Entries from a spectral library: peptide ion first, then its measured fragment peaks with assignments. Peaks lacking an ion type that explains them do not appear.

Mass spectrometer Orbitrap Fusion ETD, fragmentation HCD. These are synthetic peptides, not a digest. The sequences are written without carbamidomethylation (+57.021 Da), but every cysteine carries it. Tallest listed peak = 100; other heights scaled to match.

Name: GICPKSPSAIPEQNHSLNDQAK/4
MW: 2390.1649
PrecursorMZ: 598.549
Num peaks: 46
129.103 6 y1-H2O+
133.043 8 imm C(cam)
143.118 13 a2+
147.112 3 y1+
171.113 3 b2+
199.107 2 int(PE-CO)
218.149 2 y2+
226.155 4 int(PK)
227.103 3 int(PE)
313.186 1 int(PKS)
329.181 2 y3-NH3+
331.143 5 b3+
346.208 3 y3+
355.161 3 int(PEQ)
440.717 3 b9-H2O++
449.727 3 b9++
460.888 20 y12+++
469.204 2 int(PEQN)
568.310 10 int(PKSPSA)
568.775 3 y10-H2O++
569.263 4 y10-NH3++
575.277 2 y5+
577.779 4 y10++
606.260 3 int(PEQNH)
633.299 4 y11-H2O++
642.304 4 y11++
643.322 3 b6+
681.823 5 y12-H2O++
682.314 10 y12-NH3++
687.679 3 y19+++
688.024 4 y19+++ 13C
690.828 100 y12++
741.029 8 y20+++
747.365 4 y13++
775.396 7 y7+
809.385 3 b8-H2O+
827.400 3 b8+
874.930 4 y16++
880.432 4 b9-H2O+
898.444 29 b9+
912.453 3 y8+
918.451 3 y17++
1011.536 3 b10+
1026.493 2 y9+
1137.517 1 y10-NH3+
1380.654 2 y12+
Assignment confidence: 99%